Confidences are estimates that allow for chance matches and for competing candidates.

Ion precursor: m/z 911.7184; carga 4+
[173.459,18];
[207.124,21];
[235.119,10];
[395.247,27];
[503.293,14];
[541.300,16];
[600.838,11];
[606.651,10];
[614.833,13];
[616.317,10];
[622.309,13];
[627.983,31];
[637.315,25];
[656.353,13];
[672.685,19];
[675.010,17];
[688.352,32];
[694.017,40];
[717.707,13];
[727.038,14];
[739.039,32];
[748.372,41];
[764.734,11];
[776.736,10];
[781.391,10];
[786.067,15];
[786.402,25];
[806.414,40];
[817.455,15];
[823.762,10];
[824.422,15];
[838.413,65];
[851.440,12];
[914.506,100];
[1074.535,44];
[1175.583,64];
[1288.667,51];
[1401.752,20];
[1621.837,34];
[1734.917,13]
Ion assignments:
- internal PH-CO, 207.124
- internal PH, 235.119
- b3++, 395.247
- y5, 503.293
- b5++, 541.300
- b6++, 614.833
- b11+++, 637.315
- b12+++, 675.010
- b7++, 688.352
- b13+++, 694.017
- b14+++, 748.372
- b8++, 781.391
- b15+++, 786.067
- b15+++ M+1, 786.402
- y8, 817.455
- b16+++, 823.762
- b9++, 838.413
- y9, 914.506
- y10, 1074.535
- y11, 1175.583
- y12, 1288.667
- y13, 1401.752
- y15, 1621.837
- y16, 1734.917
First choice: [TMT6plex]-SK[TMT6plex]DYEFM[Oxidation]WNPHLGYILTC[Carbamidomethyl]PSNLGTGLR (prob. 99%)
Modifications: a TMT 6/10/11-plex tag on the N-terminus, a TMT 6/10/11-plex tag on K2, oxidation on M7 and carbamidomethylation on C18
Chemical formula: C159[13C]8H253N39[15N]2O46S2
Theoretical neutral mass: 3642.8369 Da
Share of listed intensity explained: 73%
Bonds covered: 16 of 26
Source protein: Creatine kinase B-type (CKB, P12277)
Location: 266-292
Protein's organism: Homo sapiens
Precursor neutral mass: 3642.844 Da
Residues whose order the peaks leave open: S1-D3, Y4-E5, P10-H11, S20-L22, G23-R27

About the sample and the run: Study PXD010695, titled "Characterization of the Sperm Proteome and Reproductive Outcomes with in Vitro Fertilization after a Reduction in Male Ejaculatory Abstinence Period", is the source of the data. The sample was sourced from Homo sapiens. Sample details: material: sperm from semen; clinical group: normal. Peptides were produced with trypsin as the protease. Instrument: Orbitrap Fusion; fragmentation: HCD.